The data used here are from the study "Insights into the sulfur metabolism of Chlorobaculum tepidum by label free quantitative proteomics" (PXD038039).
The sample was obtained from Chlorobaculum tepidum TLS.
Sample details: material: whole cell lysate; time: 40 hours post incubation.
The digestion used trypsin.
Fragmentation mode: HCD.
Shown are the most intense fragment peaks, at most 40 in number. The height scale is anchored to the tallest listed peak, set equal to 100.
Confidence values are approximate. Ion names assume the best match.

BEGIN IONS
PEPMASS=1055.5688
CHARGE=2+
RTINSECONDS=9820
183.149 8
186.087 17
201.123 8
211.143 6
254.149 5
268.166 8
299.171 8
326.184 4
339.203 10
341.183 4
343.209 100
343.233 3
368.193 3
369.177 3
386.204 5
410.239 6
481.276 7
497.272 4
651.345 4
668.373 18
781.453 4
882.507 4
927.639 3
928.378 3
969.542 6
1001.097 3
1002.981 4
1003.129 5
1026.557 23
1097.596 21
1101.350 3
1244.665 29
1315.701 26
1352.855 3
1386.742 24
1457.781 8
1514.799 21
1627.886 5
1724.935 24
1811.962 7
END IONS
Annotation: y3 (343.209) | y6 (668.373) | y7 (781.453) | y8 (882.507) | y9 (969.542) | y10 (1026.557) | y11 (1097.596) | y12 (1244.665) | y13 (1315.701) | y14 (1386.742) | y15 (1457.781) | y16 (1514.799) | y17 (1627.886) | y18 (1724.935) | y19 (1811.962) | b2 (186.087) | b3 (299.171) | b4 (386.204) | y3-NH3 (326.184) | y6-NH3 (651.345) | b4-H2O (368.193) | b4-NH3 (369.177) | internal-PL-CO (183.149) | internal-IS (201.123) | internal-PL (211.143) | internal-PLG (268.166) | internal-PLGA (339.203) | internal-PLGAA (410.239) | internal-PLGAAA (481.276)
Suggested sequence: ANISPLGAAAFAGSTLPLDPAR (99%)
Calculated mass: 2109.1219 Da
Explained intensity: 91%
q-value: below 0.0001
Neutral mass: 2109.123 Da